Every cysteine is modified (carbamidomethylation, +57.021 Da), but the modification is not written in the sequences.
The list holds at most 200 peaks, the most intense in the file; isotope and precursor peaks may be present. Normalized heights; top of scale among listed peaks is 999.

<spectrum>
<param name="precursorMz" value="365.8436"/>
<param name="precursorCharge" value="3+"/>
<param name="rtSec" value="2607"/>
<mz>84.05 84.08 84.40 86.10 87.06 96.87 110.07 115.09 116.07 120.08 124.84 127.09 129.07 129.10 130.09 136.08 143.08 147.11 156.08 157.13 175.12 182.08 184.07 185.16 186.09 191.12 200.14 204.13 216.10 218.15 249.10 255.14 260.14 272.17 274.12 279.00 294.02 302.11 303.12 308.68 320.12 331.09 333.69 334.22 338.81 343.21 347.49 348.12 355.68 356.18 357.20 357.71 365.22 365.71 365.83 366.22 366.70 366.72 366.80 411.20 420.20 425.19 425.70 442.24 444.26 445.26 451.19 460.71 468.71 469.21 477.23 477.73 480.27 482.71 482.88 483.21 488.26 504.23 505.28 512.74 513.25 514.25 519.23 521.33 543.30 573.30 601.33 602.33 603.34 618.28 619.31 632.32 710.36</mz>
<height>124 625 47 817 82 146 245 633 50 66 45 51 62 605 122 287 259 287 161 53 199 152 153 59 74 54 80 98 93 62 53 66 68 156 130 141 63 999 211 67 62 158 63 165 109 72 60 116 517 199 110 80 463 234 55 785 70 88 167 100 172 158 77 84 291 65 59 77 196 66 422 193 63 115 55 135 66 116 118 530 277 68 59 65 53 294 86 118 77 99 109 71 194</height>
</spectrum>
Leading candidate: AANEHETAPR
Assignment confidence: 99%
Chemical formula: C44H70N16O17 | Calculated monoisotopic mass: 1094.5105 Da | Precursor mass error: -1.4 ppm | Neutral mass: 1094.509 Da
Fragment matches: y1 (175.12), y2 (272.17), y3 (343.21), y4 (444.26), y5 (573.30), y6 (710.36), y6++ (355.68), y7++ (420.20), y8++ (477.23), y9++ (512.74), b2 (143.08), y2-NH3 (255.14), y7-H2O++ (411.20), y8-NH3++ (468.71), y9-NH3++ (504.23), a2 (115.09), imm. E-H2O (84.05), imm. N (87.06), imm. H (110.07), y6++ iso1 (356.18), y4 iso1 (445.26), y8-NH3++ iso1 (469.21), y8++ iso1 (477.73), y9++ iso1 (513.25)

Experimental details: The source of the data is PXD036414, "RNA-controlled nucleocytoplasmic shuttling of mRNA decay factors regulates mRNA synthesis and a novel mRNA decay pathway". This one is from Saccharomyces cerevisiae. The study asks how nucleocytoplasmic shuttling of the yeast mRNA decay factor Xrn1, imported by the karyopherin Kap120 through two nuclear localization sequences, controls mRNA synthesis and decay. Proteomics runs profile the interactome of FLAG-tagged Xrn1 purified from yeast. Sample conditions: treatment: anti-FLAG pull-down (bait Xrn1-FLAG); extract: SDS-PAGE in-gel tryptic digest. Protease used: trypsin. The instrument was Q Exactive, and the fragmentation method was HCD.